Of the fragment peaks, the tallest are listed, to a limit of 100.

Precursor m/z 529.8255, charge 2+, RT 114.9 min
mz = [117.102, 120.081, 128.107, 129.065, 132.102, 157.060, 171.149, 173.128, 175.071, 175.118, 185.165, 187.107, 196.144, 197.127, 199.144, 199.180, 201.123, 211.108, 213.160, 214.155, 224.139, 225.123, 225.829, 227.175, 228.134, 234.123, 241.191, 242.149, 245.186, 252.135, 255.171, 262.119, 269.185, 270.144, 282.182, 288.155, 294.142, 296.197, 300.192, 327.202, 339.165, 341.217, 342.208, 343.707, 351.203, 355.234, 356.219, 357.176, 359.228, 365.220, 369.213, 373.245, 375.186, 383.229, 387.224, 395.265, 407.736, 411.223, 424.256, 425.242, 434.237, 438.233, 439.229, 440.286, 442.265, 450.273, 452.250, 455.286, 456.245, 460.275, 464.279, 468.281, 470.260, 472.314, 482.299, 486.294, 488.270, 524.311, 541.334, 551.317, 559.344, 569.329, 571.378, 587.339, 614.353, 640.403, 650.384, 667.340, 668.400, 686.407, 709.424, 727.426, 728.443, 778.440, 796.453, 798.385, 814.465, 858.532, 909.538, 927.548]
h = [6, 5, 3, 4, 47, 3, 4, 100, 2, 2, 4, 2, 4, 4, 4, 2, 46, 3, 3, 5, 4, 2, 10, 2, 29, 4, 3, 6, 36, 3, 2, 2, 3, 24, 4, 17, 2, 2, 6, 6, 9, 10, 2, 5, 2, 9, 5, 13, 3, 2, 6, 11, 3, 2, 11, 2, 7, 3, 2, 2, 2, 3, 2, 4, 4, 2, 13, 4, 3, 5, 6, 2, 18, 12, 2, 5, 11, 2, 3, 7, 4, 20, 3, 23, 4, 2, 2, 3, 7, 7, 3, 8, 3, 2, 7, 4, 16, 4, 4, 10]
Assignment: SLSSLVVQLL
Match confidence: confident, 99%
PTMs: none
Theoretical neutral mass: 1057.6383 Da
Explained intensity: 74%
Protein's organism: Homo sapiens
Peptide ends: one end was not made by the enzyme
Fragment ions: y1 +L (132.102), y2 +L (245.186), y3 +Q (373.245), y4 +V (472.314), y5 +V (571.378), y8 +SSL (858.532), b2 +SL (201.123), b3 +S (288.155), b4 +S (375.186), b5 +L (488.270), b6 +V (587.339), b7 +V (686.407), b8 +Q (814.465), b9 +L (927.548), y2-H2O (227.175), y3-H2O (355.234), y3-NH3 (356.219), y4-NH3 (455.286), b3-H2O (270.144), b4-H2O (357.176), b5-H2O (470.260), b6-H2O (569.329), b7-H2O (668.400), b8-H2O (796.453), b9-H2O (909.538), a2 (173.128), a5 (460.275), a6 (559.344), int(SS-H2O) (157.060), int(VV-CO) (171.149), int(SS) (175.071), int(LV-CO) (185.165), int(VV) (199.144), int(LV) (213.160), int(QL-CO) (214.155), int(VQ) (228.134), int(QL) (242.149), int(SLV-H2O) (282.182), int(SLV) (300.192), int(VVQ) (327.202), int(VQL) (341.217), int(SSLV) (387.224), int(LVVQ) (440.286)

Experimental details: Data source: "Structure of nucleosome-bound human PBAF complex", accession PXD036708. The sample was sourced from Homo sapiens. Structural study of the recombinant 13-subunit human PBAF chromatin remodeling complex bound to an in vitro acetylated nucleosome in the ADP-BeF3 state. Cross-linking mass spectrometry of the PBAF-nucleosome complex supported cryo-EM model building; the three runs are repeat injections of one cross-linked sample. Recorded for this sample: strain: Expi293F; material: purified recombinant PBAF complex bound to acetylated nucleosome; treatment: DSS cross-linking with ADP-BeF3. Protease: trypsin. Measured on Q Exactive (HCD).